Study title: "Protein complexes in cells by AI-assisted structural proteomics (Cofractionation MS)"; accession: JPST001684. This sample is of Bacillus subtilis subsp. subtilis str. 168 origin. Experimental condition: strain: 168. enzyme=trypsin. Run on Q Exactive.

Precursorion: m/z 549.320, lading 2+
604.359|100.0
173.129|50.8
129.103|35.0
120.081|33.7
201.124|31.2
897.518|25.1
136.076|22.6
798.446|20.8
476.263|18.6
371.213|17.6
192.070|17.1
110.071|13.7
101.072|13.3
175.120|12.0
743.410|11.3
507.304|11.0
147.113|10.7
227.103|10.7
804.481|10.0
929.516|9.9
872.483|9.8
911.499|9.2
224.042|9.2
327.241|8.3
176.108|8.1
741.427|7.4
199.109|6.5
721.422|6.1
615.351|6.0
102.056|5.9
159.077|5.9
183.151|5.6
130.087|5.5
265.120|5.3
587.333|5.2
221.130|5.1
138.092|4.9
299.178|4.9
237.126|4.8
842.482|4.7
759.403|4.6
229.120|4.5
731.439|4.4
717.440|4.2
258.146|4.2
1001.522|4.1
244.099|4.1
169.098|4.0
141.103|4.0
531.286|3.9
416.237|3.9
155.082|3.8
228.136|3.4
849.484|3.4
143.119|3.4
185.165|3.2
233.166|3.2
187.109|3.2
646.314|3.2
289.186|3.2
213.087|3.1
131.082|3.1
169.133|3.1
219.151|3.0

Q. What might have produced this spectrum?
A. TVVGPLINER
Confidence in the match: 99%

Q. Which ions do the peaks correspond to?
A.
102.06 Imm-E
173.13 a2+
175.12 y1+
201.12 b2+
371.21 y6++
531.29 y4+
741.43 y6+
798.45 y7+
897.52 y8+

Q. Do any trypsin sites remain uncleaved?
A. Zero missed sites.

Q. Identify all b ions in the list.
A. b2.